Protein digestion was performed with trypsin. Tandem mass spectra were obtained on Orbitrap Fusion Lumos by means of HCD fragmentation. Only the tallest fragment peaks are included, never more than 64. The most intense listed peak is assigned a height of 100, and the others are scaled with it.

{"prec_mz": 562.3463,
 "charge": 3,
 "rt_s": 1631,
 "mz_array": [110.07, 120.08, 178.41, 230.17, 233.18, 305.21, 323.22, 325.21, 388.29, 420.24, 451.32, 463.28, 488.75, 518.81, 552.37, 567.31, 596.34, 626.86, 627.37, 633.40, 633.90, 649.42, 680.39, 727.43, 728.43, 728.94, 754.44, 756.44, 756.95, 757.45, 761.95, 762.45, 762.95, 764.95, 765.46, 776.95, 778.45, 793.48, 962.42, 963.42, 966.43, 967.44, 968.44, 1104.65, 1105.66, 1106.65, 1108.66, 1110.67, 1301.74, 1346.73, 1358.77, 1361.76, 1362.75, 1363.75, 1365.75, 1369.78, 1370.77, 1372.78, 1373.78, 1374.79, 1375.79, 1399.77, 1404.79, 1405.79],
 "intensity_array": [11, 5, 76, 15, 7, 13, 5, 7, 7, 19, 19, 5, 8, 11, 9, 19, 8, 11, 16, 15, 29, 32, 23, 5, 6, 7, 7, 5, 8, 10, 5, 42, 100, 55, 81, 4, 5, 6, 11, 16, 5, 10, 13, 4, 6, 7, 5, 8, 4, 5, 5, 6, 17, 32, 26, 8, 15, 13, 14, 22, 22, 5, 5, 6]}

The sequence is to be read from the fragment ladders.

The 3+ precursor ion, m/z 562.3463, has neutral mass 1684.017 Da.

y ions: C-terminus first, starting mass water plus a proton (19.018):
y1 451.32: +432.30 = K(+304.21)
y2 552.37: +101.05 = T
y3 649.42: +97.05 = P
From: last y ion; to: whole peptide (MH+); difference: 1035.60 = residues left unassigned

b ions, from the N-terminus, starting at a proton (1.007):
b1 420.24: +419.23 = D with the terminal +304.21
b2 567.31: +147.07 = F
b3 680.39: +113.08 = L/I
b4 793.48: +113.09 = L/I

The complement of y 649.42 lies 243.13 from b 793.48: a gap, perhaps R + S

These singly charged ions give only part of the sequence: [+304.2071]-DFLL<243.13>PTK[+304.2071]. L stands for leucine or isoleucine, which have the same mass.

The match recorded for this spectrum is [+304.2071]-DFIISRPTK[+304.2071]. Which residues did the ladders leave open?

- SR: calculated 243.133, observed 243.13
Whole peptide: calculated 1684.017 Da, measured 1684.017.

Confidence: confident
Peak labels: 649.42 -> y3 | 680.39 -> b3 | 420.24 -> b1 | 451.32 -> y1 | 567.31 -> b2 | 633.40 -> y8++ | 305.21 -> tag ion | 518.81 -> b6++ | 552.37 -> y2 | 325.21 -> y3++ | 793.48 -> b4 | 120.08 -> Imm-F